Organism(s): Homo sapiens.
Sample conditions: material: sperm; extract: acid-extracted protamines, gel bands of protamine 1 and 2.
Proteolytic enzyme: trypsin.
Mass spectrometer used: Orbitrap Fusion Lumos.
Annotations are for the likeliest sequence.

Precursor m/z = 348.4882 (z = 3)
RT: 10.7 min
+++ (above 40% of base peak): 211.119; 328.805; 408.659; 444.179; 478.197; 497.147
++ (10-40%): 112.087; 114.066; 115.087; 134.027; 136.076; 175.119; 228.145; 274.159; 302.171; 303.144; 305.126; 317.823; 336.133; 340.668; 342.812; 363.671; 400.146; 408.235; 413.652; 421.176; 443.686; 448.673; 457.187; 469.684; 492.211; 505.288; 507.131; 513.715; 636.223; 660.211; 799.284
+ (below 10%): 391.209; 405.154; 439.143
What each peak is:
y_1 175.119
y_2 336.133
y_3 497.147
y_5++ 408.659
b_2 228.145
b_3 391.209
b_4++ 274.159
y_4-NH3 636.223
y_5-NH3 799.284
y_5-NH3++ 400.146
y_6-NH3++ 478.197
b_2-NH3 211.119
p-NH3+++ 342.812
immonium R-NH3 112.087
immonium Y 136.076
Plausible peptides: {"ARYRC(+58.01)C(+58.01)R": "99%"}
Modified residues: carboxymethylation on C5 and carboxymethylation on C6
Chemical formula: C40H66N16O13S2
Calculated mass: 1042.4437 Da
Explained intensity: 51%
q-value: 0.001
Organism: Homo sapiens
Measured neutral mass: 1042.443 Da
Order taken from the database: A1-R2